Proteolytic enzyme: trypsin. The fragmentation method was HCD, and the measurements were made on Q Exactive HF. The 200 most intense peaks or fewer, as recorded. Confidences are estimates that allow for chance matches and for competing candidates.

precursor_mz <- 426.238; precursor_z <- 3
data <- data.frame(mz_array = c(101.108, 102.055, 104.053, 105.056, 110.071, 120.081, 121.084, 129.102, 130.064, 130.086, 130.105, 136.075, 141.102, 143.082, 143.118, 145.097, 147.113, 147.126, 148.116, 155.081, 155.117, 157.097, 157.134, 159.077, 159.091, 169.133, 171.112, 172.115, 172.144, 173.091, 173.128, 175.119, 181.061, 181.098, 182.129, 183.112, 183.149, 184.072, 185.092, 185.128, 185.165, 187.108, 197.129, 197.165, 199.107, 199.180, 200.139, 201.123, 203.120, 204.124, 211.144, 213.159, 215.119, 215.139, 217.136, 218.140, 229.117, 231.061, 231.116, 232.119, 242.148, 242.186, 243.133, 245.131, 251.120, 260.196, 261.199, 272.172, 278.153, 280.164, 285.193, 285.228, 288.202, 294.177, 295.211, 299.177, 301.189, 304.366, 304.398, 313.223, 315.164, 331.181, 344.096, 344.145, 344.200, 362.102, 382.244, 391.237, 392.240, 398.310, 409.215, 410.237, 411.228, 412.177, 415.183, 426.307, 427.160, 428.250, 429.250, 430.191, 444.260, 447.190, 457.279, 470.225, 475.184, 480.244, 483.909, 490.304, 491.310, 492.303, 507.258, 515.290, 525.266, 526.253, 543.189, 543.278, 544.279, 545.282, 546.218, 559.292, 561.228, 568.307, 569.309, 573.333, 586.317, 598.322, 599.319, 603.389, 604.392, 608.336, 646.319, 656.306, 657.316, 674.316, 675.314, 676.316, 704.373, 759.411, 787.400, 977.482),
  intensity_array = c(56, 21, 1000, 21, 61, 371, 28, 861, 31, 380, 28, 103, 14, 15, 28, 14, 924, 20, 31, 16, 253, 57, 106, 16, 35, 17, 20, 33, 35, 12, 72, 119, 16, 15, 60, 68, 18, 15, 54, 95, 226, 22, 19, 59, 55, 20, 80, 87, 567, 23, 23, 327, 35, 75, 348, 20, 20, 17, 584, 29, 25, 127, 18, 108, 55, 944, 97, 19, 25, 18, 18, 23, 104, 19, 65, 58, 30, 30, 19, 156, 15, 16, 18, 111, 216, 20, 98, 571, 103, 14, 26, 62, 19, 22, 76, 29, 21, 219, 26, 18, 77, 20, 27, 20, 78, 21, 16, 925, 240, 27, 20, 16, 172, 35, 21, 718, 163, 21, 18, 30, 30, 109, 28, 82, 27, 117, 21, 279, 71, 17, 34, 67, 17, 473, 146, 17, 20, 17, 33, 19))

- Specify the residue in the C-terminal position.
  K (lysine).

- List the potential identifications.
  KAIDDMIVMLK
Probability: 0.99
Not ruled out: none

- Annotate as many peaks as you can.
  a1 at 101.11 | imm M at 104.05 | imm M 13C at 105.06 | y1-H2O at 129.10 | y1-NH3 at 130.09 | y1-H2O 13C at 130.11 | y1 at 147.11 | y1 13C at 148.12 | int(AI-CO) at 157.13 | a2 at 172.14 | b2-H2O at 182.13 | b2-NH3 at 183.11 | int(AI) at 185.13 | int(IV-CO) at 185.17 | b2 at 200.14 | int(ID-CO) at 201.12 | int(VM-CO) at 203.12 | int(VM-CO) 13C at 204.12 | int(IV) at 213.16 | int(MI-CO) at 217.14 | int(MI-CO) 13C at 218.14 | int(ID) at 229.12 | int(DD) at 231.06 | int(VM) at 231.12 | int(VM) 13C at 232.12 | y2-H2O at 242.19 | int(MI) at 245.13 | y2 at 260.20 | y2 13C at 261.20 | a3 at 285.23 | b3-H2O at 295.21 | b3 at 313.22 | int(IDD) at 344.15 | int(MIV) at 344.20 | int(DDM) at 362.10 | y3 at 391.24 | y3 13C at 392.24 | b4-H2O at 410.24 | int(AIDD) at 415.18 | b4 at 428.25 | b4 13C at 429.25 | int(IDDM) at 475.18 | y4 at 490.30 | y4 13C at 491.31 | b5-H2O at 525.27 | b5-NH3 at 526.25 | b5 at 543.28 | b5 13C at 544.28 | b5 13C2 at 545.28 | y5 at 603.39 | y5 13C at 604.39 | a6 at 646.32 | b6-H2O at 656.31 | b6 at 674.32 | b6 13C at 675.31 | b6 13C2 at 676.32 | a7 at 759.41 | b7 at 787.40

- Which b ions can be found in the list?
  b2, b3, b4, b5, b6 and b7.

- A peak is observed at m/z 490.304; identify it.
  At m/z 490.304 the ion is y4, which denotes the last 4 residues (VMLK), charge 1+.

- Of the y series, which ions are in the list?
  y1, y2, y3, y4 and y5.

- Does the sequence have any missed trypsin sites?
  Total missed: 1 (after K1).